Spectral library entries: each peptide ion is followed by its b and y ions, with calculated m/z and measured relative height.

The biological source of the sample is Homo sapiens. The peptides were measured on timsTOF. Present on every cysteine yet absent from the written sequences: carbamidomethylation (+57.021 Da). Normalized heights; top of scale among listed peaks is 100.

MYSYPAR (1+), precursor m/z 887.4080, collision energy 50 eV
295.1111 88 b2
343.2088 100 y3
382.1431 43 b3
593.3042 86 y5
713.2963 72 b6

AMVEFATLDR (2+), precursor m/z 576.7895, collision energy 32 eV
290.1459 70 y2
302.1533 43 b3
403.2299 47 y3
431.1959 34 b4
504.2776 62 y4
575.3148 36 y5
578.2643 21 b5
649.3014 15 b6
722.3832 100 y6
851.4258 65 y7
950.4942 37 y8

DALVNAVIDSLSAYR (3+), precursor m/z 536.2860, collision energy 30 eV
338.1823 91 y2
512.2771 90 y9++
654.3513 85 y12++
683.3723 100 b7
811.3945 72 y7

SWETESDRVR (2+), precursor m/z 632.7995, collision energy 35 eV
274.1186 30 b2
274.1874 48 y2
403.1612 45 b3
430.2885 100 y3
504.2089 63 b4
632.3475 52 y5
633.2515 54 b5
720.2835 43 b6
761.3900 48 y6
835.3104 8 b7
862.4377 55 y7

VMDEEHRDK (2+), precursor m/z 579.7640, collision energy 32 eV
346.1431 30 b3
418.2408 83 y3
475.1857 32 b4
555.2997 91 y4
684.3423 68 y5
813.3849 51 y6
928.4119 64 y7
1012.4153 100 b8
1059.4524 91 y8

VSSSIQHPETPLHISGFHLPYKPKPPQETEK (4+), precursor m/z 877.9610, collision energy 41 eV
377.2031 57 y3
474.2558 60 b5
527.2824 16 y9++
582.2882 72 b11++
707.3597 55 b13++
721.3879 67 y12++
739.3734 57 b7
763.9017 33 b14++
807.4177 55 b15++
828.4098 100 y7
956.5048 21 y8
977.9921 34 b18++
992.0204 60 y17++
1034.5342 59 b19++
1048.5624 31 y18++
1053.5575 41 y9

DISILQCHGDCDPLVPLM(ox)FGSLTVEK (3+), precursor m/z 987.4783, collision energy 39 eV
484.2369 80 b8++
542.3184 47 b5
589.3555 24 y5
619.3285 82 y11++
676.3876 53 y6
733.4091 42 y7
756.3163 53 b13++
812.8583 100 b14++
831.4446 81 y15++
862.3926 20 b15++
911.4599 36 y16++
1237.6497 46 y11
1414.5726 26 b12

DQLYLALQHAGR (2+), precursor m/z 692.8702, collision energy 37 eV
244.0928 65 b2
357.1768 71 b3
440.2365 29 y4
520.2402 24 b4
568.2950 37 y5
633.3243 20 b5
681.3791 33 y6
704.3614 68 b6
752.4162 53 y7
817.4454 41 b7
865.5002 100 y8
1028.5636 62 y9
1082.5629 71 b9
1141.6477 35 y10
1153.6000 52 b10

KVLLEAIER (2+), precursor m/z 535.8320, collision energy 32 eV
341.2547 31 b3
417.2456 44 y3
454.3388 71 b4
488.2827 100 y4
617.3253 73 y5
730.4094 83 y6
843.4935 90 y7
942.5618 89 y8

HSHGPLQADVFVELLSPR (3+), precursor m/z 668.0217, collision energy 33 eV
272.1717 47 y2
359.2037 63 y3
414.7092 100 b8++
472.2227 79 b9++
472.2878 44 y4
521.7569 68 b10++
585.3719 63 y5
595.2911 42 b11++
629.3154 50 b6
714.4145 48 y6
813.4828 31 y7
914.4730 16 b17++
960.5513 43 y8

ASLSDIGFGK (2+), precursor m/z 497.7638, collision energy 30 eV
204.1343 69 y2
272.1605 50 b3
359.1925 15 b4
474.2195 56 b5
521.3082 30 y5
636.3351 47 y6
723.3672 40 y7
836.4512 100 y8